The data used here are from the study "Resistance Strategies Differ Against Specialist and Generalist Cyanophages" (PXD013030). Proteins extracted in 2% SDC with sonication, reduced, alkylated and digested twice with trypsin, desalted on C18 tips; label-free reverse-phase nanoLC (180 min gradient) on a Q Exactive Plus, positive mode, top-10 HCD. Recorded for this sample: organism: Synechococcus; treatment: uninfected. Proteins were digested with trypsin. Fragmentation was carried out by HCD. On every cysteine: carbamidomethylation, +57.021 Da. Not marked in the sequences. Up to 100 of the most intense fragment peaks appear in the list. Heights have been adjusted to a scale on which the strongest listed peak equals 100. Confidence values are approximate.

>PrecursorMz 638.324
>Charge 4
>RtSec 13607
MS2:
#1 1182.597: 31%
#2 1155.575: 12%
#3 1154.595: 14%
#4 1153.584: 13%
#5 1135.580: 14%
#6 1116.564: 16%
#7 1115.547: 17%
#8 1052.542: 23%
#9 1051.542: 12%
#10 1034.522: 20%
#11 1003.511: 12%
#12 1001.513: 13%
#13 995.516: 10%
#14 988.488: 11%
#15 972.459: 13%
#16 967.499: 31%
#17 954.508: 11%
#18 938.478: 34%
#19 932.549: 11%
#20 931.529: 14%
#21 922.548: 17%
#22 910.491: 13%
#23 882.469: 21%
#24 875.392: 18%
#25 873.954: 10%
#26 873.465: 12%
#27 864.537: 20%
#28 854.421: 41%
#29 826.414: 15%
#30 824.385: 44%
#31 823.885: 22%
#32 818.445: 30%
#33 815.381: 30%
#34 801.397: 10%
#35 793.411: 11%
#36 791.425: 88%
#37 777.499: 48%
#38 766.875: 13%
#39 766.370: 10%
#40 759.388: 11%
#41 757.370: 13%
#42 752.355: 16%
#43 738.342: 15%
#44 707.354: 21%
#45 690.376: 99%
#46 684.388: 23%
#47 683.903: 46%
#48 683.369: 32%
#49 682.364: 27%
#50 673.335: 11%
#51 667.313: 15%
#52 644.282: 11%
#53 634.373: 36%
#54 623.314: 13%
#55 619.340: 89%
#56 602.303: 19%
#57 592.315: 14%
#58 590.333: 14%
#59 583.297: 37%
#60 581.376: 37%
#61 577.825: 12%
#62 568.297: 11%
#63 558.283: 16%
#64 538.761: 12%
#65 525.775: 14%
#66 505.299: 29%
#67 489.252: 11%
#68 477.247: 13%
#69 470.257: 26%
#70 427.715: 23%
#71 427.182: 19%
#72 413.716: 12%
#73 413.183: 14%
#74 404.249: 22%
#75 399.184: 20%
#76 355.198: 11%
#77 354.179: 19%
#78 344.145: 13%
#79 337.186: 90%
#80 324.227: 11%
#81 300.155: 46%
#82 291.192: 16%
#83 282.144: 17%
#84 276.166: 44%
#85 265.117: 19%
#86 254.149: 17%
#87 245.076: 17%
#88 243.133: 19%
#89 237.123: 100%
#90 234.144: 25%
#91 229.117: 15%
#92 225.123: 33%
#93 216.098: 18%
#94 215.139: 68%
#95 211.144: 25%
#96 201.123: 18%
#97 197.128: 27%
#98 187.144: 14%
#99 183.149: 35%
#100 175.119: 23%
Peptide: ELGMPIIMHDFITGGFTANTGLSK
Chance of being right: 99%
Also possible: nothing close
Modified residues: none | Molecular formula: C114H180N28O34S2 | Intensity explained: 31% | Cleavages seen: 11 of 23 | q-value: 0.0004 | Measured neutral mass: 2549.267 Da | Order not fixed by the main ion series: E1-L2, M4-I12, G15-F16, G21-L22, S23-K24
Fragment matches: 690.376 (y_7), 619.340 (y_6), 791.425 (y_8), 215.139 (a_2), 300.155 (b_3), 225.123 (b_2-H2O), 505.299 (y_5), 234.144 (y_2), 1052.542 (y_11), 404.249 (y_4), 707.354 (int(PIIMHD)), 1034.522 (y_11-H2O), 243.133 (b_2), 216.098 (int(TGG)), 282.144 (b_3-H2O), 1135.580 (y_12-H2O), 413.183 (b_4-H2O), 1154.595 (y_12 iso1), 1153.584 (y_12), 623.314 (b_6-H2O), 1051.542 (y_20-H2O^2+), 1003.511 (y_19-NH3^2+), 568.297 (y_12-H2O^2+), 324.227 (int(PII)), 489.252 (y_10-H2O^2+), 995.516 (y_10)